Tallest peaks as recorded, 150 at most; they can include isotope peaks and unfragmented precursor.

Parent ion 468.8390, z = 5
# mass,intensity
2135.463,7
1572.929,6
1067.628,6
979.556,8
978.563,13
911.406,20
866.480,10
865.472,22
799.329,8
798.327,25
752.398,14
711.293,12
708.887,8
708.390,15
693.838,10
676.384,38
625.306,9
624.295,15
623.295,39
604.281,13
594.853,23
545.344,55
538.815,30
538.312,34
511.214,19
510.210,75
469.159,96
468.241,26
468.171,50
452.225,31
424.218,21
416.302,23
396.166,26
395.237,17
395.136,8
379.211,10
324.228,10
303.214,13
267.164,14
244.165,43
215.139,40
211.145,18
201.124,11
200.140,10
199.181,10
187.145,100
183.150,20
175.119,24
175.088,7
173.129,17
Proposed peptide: EFHNILSIHEDTDLMELKR
Chance of being right: 90%
Mods: none; Formula: C102H162N28O33S; Cleavages seen: 7 of 18; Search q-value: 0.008; From protein: Mature parasite-infected erythrocyte surface antigen (PF3D7_0500800, Q8I492); Location: 1337-1355; Species: Plasmodium falciparum; Order not shown by the fragments: E1-I8, H9-D13
Labelled peaks: 175.12 y1, 200.14 y3-NH3++, 303.21 y2, 395.24 y6++, 396.17 b3-H2O, 416.30 y3, 510.21 b4-H2O, 511.21 b4-H2O 13C, 545.34 y4, 623.30 b5-H2O, 624.30 b5-H2O 13C, 676.38 y5, 693.84 y11++

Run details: The sample was taken from Plasmodium falciparum 3D7. The proteins had been digested by trypsin. Instrument = Q Exactive HF-X; fragmentation = HCD.